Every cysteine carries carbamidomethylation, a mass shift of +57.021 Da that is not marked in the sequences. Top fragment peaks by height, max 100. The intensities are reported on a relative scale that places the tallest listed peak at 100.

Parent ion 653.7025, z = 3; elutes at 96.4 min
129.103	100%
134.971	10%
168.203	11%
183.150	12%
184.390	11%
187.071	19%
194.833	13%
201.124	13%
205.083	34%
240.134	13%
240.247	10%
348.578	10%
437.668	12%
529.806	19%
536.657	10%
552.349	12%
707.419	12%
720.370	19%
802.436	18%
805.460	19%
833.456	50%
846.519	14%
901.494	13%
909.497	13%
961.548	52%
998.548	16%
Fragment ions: 205.083 is y2 +DA | 802.436 is y7 | 901.494 is y8 +V | 998.548 is y9 +P | 720.370 is b6 | 833.456 is b7 +L | 961.548 is b8 +K | 529.806 is b9++ +P | 707.419 is b12++ +VQK | 187.071 is y2-H2O | 201.124 is a2 | 805.460 is a7 | 552.349 is PVQKV internal
Likeliest peptide: DLFRSTLKPVQKVLEDA (prob. 0.90)
PTMs: none | Chemical formula: C88H147N23O27 | Calculated mass: 1958.0837 Da | Error: +1.0 ppm | Cleavages seen: 7 of 16 | Residues whose order the peaks leave open: D1-T6, Q11-K12, V13-E15, D16-A17

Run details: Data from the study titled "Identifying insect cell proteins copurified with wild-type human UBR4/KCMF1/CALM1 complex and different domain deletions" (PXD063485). The sample material stems from Trichoplusia ni. The peptides come from proteins digested with Asp-N. Instrument used: Orbitrap Exploris 480. Fragmentation used: HCD.